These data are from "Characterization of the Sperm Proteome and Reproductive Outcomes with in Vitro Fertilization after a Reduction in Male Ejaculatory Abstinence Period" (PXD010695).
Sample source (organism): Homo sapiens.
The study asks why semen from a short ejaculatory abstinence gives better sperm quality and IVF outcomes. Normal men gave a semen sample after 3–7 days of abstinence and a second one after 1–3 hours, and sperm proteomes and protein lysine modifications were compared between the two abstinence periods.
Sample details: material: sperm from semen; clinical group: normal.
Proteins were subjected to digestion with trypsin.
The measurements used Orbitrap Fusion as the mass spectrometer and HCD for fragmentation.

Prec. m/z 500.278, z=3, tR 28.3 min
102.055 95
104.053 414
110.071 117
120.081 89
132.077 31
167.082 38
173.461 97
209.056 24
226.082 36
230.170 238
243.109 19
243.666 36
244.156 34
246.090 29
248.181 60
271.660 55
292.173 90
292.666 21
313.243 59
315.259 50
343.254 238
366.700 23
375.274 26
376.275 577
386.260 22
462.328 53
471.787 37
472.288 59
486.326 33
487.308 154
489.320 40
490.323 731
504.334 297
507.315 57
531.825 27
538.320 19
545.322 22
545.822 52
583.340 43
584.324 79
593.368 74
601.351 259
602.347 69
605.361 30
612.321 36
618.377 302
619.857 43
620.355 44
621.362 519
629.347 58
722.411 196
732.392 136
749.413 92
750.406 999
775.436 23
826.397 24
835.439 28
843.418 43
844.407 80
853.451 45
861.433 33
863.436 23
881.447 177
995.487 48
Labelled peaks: 102.055 = imm. E, 104.053 = imm. M, 120.081 = imm. F, 230.170 = intact tag, 243.109 = NQ internal, 244.156 = y2-NH3++, 246.090 = MN internal, 315.259 = a1, 343.254 = b1, 366.700 = y4-NH3++, 376.275 = y1, 462.328 = a2, 486.326 = y2-H2O, 487.308 = y2-NH3, 490.323 = b2, 504.334 = y2, 593.368 = a3, 601.351 = y3-NH3, 618.377 = y3, 621.362 = b3, 722.411 = a4, 732.392 = b4-H2O, 749.413 = y4, 750.406 = b4, 853.451 = a5, 861.433 = y5-NH3, 863.436 = b5-H2O, 881.447 = b5, 995.487 = b6
Top candidate: (tmt)-LFMEMNQK(tmt) - 99%
PTMs: a TMT 6/10/11-plex tag on the N-terminus and a TMT 6/10/11-plex tag on K8 | Intensity explained: 79% | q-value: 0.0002 | Measured neutral mass: 1497.812 Da | Order not fixed by the main ion series: none